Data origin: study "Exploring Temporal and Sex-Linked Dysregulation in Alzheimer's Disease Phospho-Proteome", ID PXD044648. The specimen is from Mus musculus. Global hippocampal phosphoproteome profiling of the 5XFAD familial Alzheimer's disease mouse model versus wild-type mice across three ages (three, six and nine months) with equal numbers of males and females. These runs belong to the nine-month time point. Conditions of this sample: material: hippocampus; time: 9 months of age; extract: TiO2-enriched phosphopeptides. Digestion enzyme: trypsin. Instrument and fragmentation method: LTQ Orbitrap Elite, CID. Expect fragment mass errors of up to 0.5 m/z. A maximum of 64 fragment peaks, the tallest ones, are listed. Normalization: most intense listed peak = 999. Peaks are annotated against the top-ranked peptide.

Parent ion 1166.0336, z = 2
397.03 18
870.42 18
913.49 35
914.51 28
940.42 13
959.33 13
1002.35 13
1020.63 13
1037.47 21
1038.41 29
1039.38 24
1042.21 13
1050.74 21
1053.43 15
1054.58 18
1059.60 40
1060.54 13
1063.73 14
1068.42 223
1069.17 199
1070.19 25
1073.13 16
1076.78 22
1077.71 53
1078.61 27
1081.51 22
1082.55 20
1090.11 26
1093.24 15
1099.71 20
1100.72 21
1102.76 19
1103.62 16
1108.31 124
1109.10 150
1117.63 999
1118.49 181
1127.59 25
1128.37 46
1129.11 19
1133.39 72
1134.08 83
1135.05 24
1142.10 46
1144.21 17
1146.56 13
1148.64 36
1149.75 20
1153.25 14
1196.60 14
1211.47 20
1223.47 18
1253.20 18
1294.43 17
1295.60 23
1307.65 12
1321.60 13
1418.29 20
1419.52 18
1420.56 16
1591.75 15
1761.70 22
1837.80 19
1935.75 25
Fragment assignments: 1108.31 (y19-NH3²⁺), 913.49 (b9), 1081.51 (b11-H3PO4), 1037.47 (y8), 870.42 (y7), 1054.58 (y9-H3PO4), 1196.60 (b12-H3PO4)
Likeliest peptide: VGSVLDSRVS[Phospho]VDS[Phospho]NLFVYSK
Est. probability: 45%
Other candidates: VGSVLDSRVS[Phospho]VDSNLFVYS[Phospho]K (25%); VGS[Phospho]VLDSRVSVDS[Phospho]NLFVYSK (5%); something else (25%)
The peaks do not settle the modification site.